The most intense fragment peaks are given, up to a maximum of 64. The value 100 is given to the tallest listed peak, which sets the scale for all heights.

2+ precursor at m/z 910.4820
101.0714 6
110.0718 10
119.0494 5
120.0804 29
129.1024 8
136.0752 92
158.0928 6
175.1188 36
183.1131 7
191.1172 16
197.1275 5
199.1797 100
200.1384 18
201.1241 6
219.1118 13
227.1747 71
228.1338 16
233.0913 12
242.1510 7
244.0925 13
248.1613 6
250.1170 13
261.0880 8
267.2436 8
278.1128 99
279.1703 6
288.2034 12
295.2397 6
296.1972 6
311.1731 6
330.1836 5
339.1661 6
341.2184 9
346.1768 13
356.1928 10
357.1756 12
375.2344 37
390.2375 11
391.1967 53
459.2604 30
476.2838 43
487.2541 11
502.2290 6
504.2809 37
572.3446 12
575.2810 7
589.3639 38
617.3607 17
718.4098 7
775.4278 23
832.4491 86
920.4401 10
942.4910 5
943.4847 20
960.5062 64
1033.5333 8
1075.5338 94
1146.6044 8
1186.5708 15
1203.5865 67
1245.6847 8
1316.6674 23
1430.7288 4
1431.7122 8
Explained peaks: 248.1613 [y2 +TK]; 920.4401 [y8]; 1033.5333 [y9 +I]; 1146.6044 [y10 +I]; 1245.6847 [y11 +V]; 575.2810 [b6]; 129.1024 [y1-H2O]; 110.0718 [immonium H]; 120.0804 [immonium F]
Likeliest peptide: (+26.02)-SFTGGVVIITHSAEFTK (long shot); alternatively LWGIDSSRIMFPEIR (long shot)

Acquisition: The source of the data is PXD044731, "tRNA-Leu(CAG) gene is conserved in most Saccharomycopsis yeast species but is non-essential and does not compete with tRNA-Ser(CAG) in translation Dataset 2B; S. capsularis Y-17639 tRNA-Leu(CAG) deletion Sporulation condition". Origin (species): Saccharomycopsis capsularis. Sample details: strain: NRRL Y-17639; genotype: tRNA-Leu(CAG) deletion; material: cells; treatment: sporulation condition; medium: YM agar; time: 24 days at 25 °C. Enzyme: trypsin. The mass spectrometer was Q Exactive. Fragment peaks have been charge-reduced to 1+ wherever their charge could be determined.